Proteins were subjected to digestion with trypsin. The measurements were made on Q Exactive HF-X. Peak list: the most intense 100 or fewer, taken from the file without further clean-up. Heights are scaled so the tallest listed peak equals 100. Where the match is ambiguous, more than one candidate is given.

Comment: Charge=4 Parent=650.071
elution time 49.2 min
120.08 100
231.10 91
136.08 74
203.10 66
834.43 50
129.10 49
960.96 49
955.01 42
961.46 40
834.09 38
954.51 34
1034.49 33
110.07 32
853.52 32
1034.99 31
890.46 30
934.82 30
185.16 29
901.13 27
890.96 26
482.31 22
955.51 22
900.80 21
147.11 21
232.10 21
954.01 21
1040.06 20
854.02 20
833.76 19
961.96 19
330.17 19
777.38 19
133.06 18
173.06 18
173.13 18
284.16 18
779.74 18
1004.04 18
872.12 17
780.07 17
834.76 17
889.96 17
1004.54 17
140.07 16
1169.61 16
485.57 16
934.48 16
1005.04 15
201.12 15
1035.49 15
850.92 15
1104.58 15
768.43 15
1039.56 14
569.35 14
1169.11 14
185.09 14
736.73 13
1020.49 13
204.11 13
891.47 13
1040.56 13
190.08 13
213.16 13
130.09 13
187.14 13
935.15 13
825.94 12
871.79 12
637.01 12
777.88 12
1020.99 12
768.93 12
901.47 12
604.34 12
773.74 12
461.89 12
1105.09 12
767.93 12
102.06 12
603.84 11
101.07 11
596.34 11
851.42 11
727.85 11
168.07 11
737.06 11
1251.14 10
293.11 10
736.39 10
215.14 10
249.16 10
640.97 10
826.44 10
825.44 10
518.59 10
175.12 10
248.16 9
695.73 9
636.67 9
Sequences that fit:
* LDREESEKGTTHAVFYGFLLNGN 99%
Modifications: none
Elemental formula: C115H173N31O38
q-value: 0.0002
Observed mass: 2596.255 Da
Residues the ladder does not order: L1-H12, Y16-G17, L19-N21
Assigned peaks: {"120.08": "immonium F", "136.08": "immonium Y", "960.96": "b17^2", "961.46": "b17^2 isotope", "1034.49": "b18^2", "110.07": "immonium H", "1034.99": "b18^2 isotope", "961.96": "b17^2 2nd isotope", "777.38": "b14^2", "133.06": "y1", "173.06": "y2-NH3", "485.57": "b13^3", "201.12": "a2", "1035.49": "b18^2 2nd isotope", "850.92": "b15^2", "190.08": "y2", "777.88": "b14^2 isotope", "461.89": "b12^3", "102.06": "immonium E", "851.42": "b15^2 isotope", "727.85": "b13^2", "640.97": "b17^3", "518.59": "b14^3"}